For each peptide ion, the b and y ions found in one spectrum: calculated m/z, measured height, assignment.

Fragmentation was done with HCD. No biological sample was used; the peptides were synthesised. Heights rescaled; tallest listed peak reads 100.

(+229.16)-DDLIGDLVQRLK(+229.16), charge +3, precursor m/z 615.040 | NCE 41
323.234; 4 y3++
345.197; 23 b1+
376.276; 44 y1+
436.798; 4 y5++
460.224; 73 b2+
489.360; 38 y2+
493.340; 100 y6++
573.308; 53 b3+
579.364; 10 y8++
635.906; 6 y9++
677.880; 8 b10++
686.392; 23 b4+
692.448; 23 y10++
743.414; 14 b5+
749.961; 15 y11++
858.441; 97 b6+
971.525; 14 b7+
1070.593; 3 b8+
1157.720; 11 y8+

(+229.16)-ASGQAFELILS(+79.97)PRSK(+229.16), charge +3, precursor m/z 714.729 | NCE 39
301.207; 21 b1+
310.208; 3 y3++
358.734; 100 y4++
376.276; 43 y1+
388.239; 8 b2+
442.234; 2 y5++
445.261; 5 b3+
463.308; 17 y2+
573.319; 17 b4+
644.357; 27 b5+
716.462; 4 y4+
791.425; 10 b6+
920.468; 22 b7+
921.490; 9 y14++
1033.552; 13 b8+
1146.636; 5 b9+

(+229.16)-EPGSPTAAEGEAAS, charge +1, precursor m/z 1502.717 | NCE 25
359.213; 24 b1+
456.266; 2 b2+
513.287; 4 b3+
600.319; 26 b4+
634.268; 1 y7+
798.419; 11 b6+
869.457; 18 b7+
903.405; 14 y10+
940.494; 21 b8+
990.437; 1 y11+
1069.536; 33 b9+
1144.512; 100 y13+
1255.600; 22 b11+
1326.637; 16 b12+
1397.675; 26 b13+

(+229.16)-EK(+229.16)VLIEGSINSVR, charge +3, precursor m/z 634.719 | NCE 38
175.119; 59 y1+
274.187; 7 y2+
358.739; 26 b2++
361.219; 8 y3+
408.273; 64 b3++
464.815; 100 b4++
475.262; 9 y4+
521.357; 39 b5++
585.879; 37 b6++
588.346; 6 y5+
614.389; 24 b7++
657.905; 59 b8++
675.378; 7 y6+
714.447; 18 b9++
716.471; 4 b2+
732.400; 37 y7+
771.469; 26 b10++
772.472; 24 y12++
814.985; 9 b11++
861.442; 40 y8+
864.519; 14 b12++
928.623; 5 b4+
974.527; 27 y9+
1087.611; 19 y10+
1186.679; 8 y11+

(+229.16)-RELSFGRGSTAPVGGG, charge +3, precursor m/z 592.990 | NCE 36
133.061; 26 y2+
190.082; 22 y3+
258.161; 2 b2++
289.151; 2 y4+
358.219; 1 b4++
386.203; 10 y5+
386.271; 3 b1+
457.241; 1 y6+
515.314; 1 b2+
538.314; 3 b7++
610.341; 1 b9++
660.865; 18 b10++
696.383; 100 b11++
744.910; 13 b12++
794.444; 24 b13++
822.955; 12 b14++

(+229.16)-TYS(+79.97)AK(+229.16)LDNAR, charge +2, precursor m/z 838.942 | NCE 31
175.119; 27 y1+
246.156; 14 y2+
331.218; 22 b1+
360.199; 100 y3+
473.288; 2 y6++
475.226; 8 y4+
494.281; 13 b2+
508.806; 7 y7++
545.291; 1 b5++
588.310; 7 y5+
945.568; 4 y6+
1016.605; 12 y7+
1317.686; 2 b7+

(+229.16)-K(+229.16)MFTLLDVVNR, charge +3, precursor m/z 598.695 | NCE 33
175.119; 24 y1+
289.162; 3 y2+
294.218; 11 b1++
359.738; 14 b2++
388.230; 4 y3+
433.272; 23 b3++
483.796; 25 b4++
487.299; 51 y4+
540.338; 28 b5++
587.428; 1 b1+
596.880; 16 b6++
602.326; 13 y5+
654.393; 100 b7++
703.928; 24 b8++
715.410; 10 y6+
753.462; 9 b9++
810.483; 6 b10++
828.494; 5 y7+
929.541; 7 y8+
1076.610; 3 y9+
1207.650; 3 y10+

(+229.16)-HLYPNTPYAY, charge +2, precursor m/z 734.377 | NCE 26
182.081; 4 y1+
253.118; 7 y2+
367.229; 8 b1+
416.182; 2 y3+
427.740; 8 b5++
478.264; 32 b6++
480.313; 20 b2+
513.234; 46 y4+
526.790; 13 b7++
608.322; 36 b8++
614.282; 6 y5+
643.377; 100 b3+
643.840; 19 b9++
740.429; 2 b4+
825.378; 14 y7+
854.472; 25 b5+
955.520; 89 b6+
988.441; 3 y8+
1215.636; 8 b8+
1286.673; 3 b9+

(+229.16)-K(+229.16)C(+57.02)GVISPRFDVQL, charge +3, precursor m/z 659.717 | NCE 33
132.102; 20 y1+
260.160; 23 y2+
294.218; 27 b1++
359.229; 3 y3+
374.233; 23 b2++
402.744; 47 b3++
452.278; 100 b4++
508.820; 67 b5++
552.336; 93 b6++
587.428; 7 b1+
600.862; 7 b7++
678.913; 3 b8++
809.961; 57 b10++
859.495; 17 b11++
874.478; 33 y7+
923.524; 20 b12++
961.510; 27 y8+
1016.633; 3 b5+
1074.594; 27 y9+
1173.663; 7 y10+
1230.684; 3 y11+
1390.715; 7 y12+

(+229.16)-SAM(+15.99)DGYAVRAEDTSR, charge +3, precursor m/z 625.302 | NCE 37
175.119; 25 y1+
363.199; 69 y3+
478.226; 12 y4+
607.268; 6 y5+
612.802; 100 y11++
650.302; 12 b4+
670.315; 6 y12++
678.305; 12 y6+
707.323; 12 b5+
756.354; 25 b12++

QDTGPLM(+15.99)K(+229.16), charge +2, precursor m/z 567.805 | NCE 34
244.093; 31 b2+
345.140; 14 b3+
367.228; 100 y4++
376.276; 97 y1+
395.738; 28 y5++
402.162; 6 b4+
446.262; 33 y6++
523.311; 84 y2+
636.395; 28 y3+
733.448; 42 y4+
790.469; 28 y5+
891.517; 13 y6+
1006.544; 6 y7+